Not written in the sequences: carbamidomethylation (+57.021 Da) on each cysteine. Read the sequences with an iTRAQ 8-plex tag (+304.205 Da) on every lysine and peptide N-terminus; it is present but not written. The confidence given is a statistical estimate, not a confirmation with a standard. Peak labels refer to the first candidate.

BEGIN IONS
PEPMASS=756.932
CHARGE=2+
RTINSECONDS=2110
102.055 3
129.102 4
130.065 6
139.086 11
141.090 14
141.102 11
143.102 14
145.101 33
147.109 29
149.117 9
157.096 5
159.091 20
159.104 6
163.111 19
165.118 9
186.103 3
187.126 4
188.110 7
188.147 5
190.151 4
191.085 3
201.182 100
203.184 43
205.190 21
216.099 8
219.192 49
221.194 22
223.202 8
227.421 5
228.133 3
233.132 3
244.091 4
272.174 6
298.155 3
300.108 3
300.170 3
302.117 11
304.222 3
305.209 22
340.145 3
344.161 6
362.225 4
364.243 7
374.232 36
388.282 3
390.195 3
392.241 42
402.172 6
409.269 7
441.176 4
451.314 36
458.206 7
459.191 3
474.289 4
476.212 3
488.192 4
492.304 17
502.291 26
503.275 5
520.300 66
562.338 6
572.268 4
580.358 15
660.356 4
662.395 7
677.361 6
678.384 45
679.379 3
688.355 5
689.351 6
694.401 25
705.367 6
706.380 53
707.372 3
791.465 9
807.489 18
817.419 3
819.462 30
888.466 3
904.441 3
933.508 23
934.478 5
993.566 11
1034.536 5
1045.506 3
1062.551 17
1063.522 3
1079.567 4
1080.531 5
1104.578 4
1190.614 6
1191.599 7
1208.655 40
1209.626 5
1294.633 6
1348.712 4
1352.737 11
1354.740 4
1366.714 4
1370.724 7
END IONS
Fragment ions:
- imm. E, 102.055
- imm. W, 159.091
- whole tag, 305.209
- a_1, 364.243
- b_1, 392.241
- y_1, 451.314
- a_2, 492.304
- b_2-H2O, 502.291
- b_2-NH3, 503.275
- b_2, 520.300
- y_2, 580.358
- a_3, 678.384
- b_3-NH3, 689.351
- y_3, 694.401
- b_3, 706.380
- a_4, 791.465
- y_4, 807.489
- b_4, 819.462
- b_5, 933.508
- y_5, 993.566
- b_6-NH3, 1045.506
- b_6, 1062.551
- y_6-NH3, 1104.578
Proposed peptides:
  SQWLNEK, near certain
Monoisotopic mass: 1511.8558 Da
Intensity explained: 40%
Bonds covered: 6 of 6
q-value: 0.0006
Residues the ladder does not order: none

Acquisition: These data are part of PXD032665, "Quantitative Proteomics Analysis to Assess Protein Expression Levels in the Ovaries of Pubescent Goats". The biological source of the sample is Capra hircus. Experimental condition: strain: Anhui white goat; material: ovary; itraq mix: prepubertal and pubertal ovaries. Protease: trypsin. Measurements were performed with Q Exactive HF as the instrument.